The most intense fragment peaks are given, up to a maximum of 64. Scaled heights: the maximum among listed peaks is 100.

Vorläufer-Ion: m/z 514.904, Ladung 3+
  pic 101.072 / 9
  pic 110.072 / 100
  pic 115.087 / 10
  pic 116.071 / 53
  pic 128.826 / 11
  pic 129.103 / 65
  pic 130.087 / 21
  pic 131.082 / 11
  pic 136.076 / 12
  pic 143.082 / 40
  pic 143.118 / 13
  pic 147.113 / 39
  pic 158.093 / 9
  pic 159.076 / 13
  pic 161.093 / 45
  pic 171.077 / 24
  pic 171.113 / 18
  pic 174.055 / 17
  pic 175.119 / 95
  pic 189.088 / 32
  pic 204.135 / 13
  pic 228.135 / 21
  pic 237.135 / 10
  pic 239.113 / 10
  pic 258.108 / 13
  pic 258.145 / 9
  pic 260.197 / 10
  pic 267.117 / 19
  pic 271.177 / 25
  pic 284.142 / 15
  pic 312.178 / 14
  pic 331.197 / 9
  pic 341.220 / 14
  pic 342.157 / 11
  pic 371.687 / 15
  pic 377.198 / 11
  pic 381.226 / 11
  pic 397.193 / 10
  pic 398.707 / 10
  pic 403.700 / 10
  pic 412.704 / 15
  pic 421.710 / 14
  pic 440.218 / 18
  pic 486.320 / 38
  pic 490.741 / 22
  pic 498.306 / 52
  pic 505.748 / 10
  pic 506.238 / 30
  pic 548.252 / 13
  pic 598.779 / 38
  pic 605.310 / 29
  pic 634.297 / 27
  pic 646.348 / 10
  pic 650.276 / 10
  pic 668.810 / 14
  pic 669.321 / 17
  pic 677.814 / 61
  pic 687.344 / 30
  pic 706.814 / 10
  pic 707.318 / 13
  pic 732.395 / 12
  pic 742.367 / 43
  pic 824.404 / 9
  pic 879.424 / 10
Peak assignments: 175.12 [y1 +R]; 377.20 [y3 +MA]; 506.24 [y4 +E]; 605.31 [y5 +V]; 742.37 [y6 +H]; 371.69 [y6++]; 879.42 [y7 +H]; 440.22 [y7++]; 490.74 [y8++ +T]; 548.25 [y9++ +D]; 598.78 [y10++ +T]; 634.30 [y11++ +A]; 677.81 [y12++ +S]; 189.09 [b2 +ST]; 158.09 [y1-NH3]; 668.81 [y12-H2O++]; 171.08 [b2-H2O]; 258.11 [b3-H2O]; 161.09 [a2]; 131.08 [internal SA-CO]; 159.08 [internal SA]; 237.14 [internal HV]; 239.11 [internal TH]; 110.07 [imm(H)]
Call: STSATDTHHVEMAR (firm, 99%)
Elemental formula: C61H99N21O24S
Matched intensity: 48%
Bonds covered: 11 of 13
From protein: Branched-chain alpha-ketoacid dehydrogenase kinase (BCKDK, O14874)
Residues: 31-44
Precursor neutral mass: 1541.690 Da

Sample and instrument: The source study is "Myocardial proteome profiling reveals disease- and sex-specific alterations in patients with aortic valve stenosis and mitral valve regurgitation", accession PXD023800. Sample species: Homo sapiens. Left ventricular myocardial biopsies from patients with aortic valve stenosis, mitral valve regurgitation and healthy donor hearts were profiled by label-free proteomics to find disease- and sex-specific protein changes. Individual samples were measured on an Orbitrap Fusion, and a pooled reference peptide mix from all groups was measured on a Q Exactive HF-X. Sample details: run type: pooled QC; method: Q Exactive HF-X, label-free data-dependent acquisition, unfractionated. Cleavage enzyme: trypsin. Fragmentation | HCD.